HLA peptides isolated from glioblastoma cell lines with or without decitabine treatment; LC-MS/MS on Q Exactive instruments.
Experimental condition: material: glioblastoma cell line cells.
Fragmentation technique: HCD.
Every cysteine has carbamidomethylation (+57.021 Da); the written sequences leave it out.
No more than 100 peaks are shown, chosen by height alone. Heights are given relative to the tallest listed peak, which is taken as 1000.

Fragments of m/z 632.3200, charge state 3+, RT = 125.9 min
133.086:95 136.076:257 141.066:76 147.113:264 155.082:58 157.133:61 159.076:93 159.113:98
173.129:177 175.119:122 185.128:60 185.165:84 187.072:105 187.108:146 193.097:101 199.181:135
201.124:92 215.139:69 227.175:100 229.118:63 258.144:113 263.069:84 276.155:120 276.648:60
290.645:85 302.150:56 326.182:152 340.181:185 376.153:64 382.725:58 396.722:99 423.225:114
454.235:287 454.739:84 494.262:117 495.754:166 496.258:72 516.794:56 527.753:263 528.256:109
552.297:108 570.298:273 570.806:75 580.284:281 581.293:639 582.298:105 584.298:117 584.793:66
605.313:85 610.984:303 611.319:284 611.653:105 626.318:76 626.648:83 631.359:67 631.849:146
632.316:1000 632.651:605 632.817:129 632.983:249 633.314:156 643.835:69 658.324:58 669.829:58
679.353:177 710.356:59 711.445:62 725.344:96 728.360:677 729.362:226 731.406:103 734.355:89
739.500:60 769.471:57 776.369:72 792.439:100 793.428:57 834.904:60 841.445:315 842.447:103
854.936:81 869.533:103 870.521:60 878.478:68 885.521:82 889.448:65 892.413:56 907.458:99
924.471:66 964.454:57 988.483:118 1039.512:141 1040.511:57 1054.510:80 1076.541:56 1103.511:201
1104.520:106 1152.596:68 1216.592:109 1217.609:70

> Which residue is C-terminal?
Lysine [K].

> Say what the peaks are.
[(147.113, "y1 +K"), (276.155, "y2 +E"), (423.225, "y3 +F"), (494.262, "y4 +A"), (581.293, "y5 +S"), (728.360, "y6 +F"), (841.445, "y7 +L"), (988.483, "y8 +M(ox)"), (1103.511, "y9 +D"), (1216.592, "y10 +L"), (658.324, "y11++ +V"), (854.936, "y14++ +KQH"), (570.298, "y14+++"), (187.072, "b2 +AD"), (580.284, "b5 +KQH"), (290.645, "b5++"), (679.353, "b6 +V"), (340.181, "b6++"), (792.439, "b7 +L"), (396.722, "b7++"), (907.458, "b8 +D"), (454.235, "b8++"), (1054.510, "b9 +M(ox)"), (527.753, "b9++"), (584.298, "b10++ +L"), (258.144, "y2-H2O"), (710.356, "y6-H2O"), (1039.512, "y9-CH4SO"), (1152.596, "y10-CH4SO"), (889.448, "b8-H2O"), (159.076, "a2"), (610.984, "parent-CH4SO+++"), (626.318, "parent-H2O+++"), (632.316, "parent+++"), (201.124, "int LD-CO"), (229.118, "int LD"), (263.069, "int DM(ox)"), (376.153, "int LDM(ox)"), (454.739, "b8++ isotope"), (528.256, "b9++ isotope"), (582.298, "y5 isotope"), (611.319, "parent-CH4SO+++ isotope"), (611.653, "parent-CH4SO+++ 2nd isotope"), (626.648, "parent-H2O+++ isotope"), (632.651, "parent+++ isotope"), (632.983, "parent+++ 2nd isotope"), (633.314, "parent+++ 3rd isotope"), (729.362, "y6 isotope"), (842.447, "y7 isotope"), (1040.511, "y9-CH4SO isotope"), (1104.520, "y9 isotope")]

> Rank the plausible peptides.
ADKQHVLDM(ox)LFSAFEK
ID confidence: 99%
Also possible: none close